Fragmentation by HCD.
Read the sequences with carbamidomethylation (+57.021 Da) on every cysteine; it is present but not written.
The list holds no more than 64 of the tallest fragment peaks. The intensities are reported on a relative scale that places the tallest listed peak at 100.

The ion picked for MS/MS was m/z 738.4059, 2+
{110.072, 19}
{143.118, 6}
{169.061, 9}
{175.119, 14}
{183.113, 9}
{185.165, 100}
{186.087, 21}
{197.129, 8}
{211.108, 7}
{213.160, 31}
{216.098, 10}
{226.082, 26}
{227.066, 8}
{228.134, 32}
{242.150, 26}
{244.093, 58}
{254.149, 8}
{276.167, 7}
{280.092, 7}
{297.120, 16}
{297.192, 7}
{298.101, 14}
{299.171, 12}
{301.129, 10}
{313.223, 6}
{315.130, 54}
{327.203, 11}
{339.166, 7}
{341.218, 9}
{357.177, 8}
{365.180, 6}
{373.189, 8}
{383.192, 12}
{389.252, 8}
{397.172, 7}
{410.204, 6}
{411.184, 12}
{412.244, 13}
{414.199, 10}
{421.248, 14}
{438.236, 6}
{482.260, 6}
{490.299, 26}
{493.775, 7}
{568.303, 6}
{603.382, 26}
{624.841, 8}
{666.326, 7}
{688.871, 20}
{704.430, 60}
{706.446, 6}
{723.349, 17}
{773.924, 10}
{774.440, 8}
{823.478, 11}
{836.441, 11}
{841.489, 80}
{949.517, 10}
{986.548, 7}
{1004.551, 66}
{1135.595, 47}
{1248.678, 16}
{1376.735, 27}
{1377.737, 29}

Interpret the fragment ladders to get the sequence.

The precursor has m/z 738.4059 and charge 2+, which gives a neutral mass of 1474.797 Da.

From the C-terminus, the y series, with water plus one proton (19.018) as its origin:
y1 175.119: +156.101 = R
y2 276.167: +101.048 = T
y3 389.252: +113.085 = L/I
y4 490.299: +101.047 = T
y5 603.382: +113.083 = L/I
y6 704.430: +101.048 = T
y7 841.489: +137.059 = H
y8 1004.551: +163.062 = Y
y9 1135.595: +131.044 = M
y10 1248.678: +113.083 = L/I
y 1376.735: +128.057 = a gap that may be Q, or A + G (this step gives no order)
Subtract the last y ion from the whole peptide (MH+): 99.07 = V

For the b series, read from the N-terminus and start from a proton (1.007):
b 228.134: +227.127 = a gap that may be A + R, or L/I + N, or Q + V (this step gives no order)
b 341.218: +113.084 = L/I

Together the steps give V<gap 128.057>LMYHTLTLTR, with each open stretch written as its mass. Mass does not tell L from I, so L stands for either.

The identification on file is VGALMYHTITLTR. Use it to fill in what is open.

The gap of 128.057 is GA, calculated 128.059.
Its calculated mass is 1474.797 Da, and the precursor gives 1474.797.

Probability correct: 99%
Assignments: 841.49 y7, 1004.55 y8, 704.43 y6, 1135.60 y9, 228.13 b3, 1377.74 y12 isotope, 1376.74 y12, 603.38 y5, 242.15 int. GAL, 490.30 y4, 688.87 y12++, 110.07 imm H, 1248.68 y10, 421.25 y7++, 175.12 y1, 412.24 y7-H2O++, 823.48 y7-H2O, 301.13 int. YH, 341.22 b4, 624.84 y10++, 389.25 y3, 373.19 int. GALM, 986.55 y8-H2O, 276.17 y2, 493.78 y8-H2O++, 313.22 a4, 568.30 y9++